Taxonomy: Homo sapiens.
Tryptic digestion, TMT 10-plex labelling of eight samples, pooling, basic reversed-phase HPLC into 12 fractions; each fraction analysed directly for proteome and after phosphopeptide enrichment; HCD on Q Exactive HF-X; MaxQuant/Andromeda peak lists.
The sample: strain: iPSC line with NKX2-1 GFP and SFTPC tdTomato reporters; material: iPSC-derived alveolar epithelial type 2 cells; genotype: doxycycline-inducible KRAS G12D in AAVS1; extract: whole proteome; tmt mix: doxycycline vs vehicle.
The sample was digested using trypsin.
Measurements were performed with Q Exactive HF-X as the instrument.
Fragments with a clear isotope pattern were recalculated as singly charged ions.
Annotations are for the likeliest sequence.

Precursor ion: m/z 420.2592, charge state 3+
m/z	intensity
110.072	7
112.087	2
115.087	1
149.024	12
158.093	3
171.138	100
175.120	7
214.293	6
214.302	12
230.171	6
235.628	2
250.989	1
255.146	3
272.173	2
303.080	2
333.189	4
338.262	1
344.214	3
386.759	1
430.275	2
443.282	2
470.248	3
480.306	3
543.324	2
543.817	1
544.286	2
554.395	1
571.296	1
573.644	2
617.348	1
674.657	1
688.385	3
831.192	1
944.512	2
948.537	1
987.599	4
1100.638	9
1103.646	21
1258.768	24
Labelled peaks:
112.09 R-NH3 immonium
158.09 y(1)-NH3
175.12 y(1)
230.17 tag ion
255.15 y(2)-NH3
272.17 y(2)
386.76 b(3)++
430.28 b(4)++
544.29 y(5)
987.60 b(5)
1258.77 prec
Call: (tmt)-K(tmt)QGSQPR
ID confidence: 90%
Modifications: a TMT 6/10/11-plex tag on the N-terminus and a TMT 6/10/11-plex tag on K1 | Calculated mass: 1257.7559 Da | Precursor mass error: -0.1 ppm | Explained intensity: 21% | Neutral mass: 1257.756 Da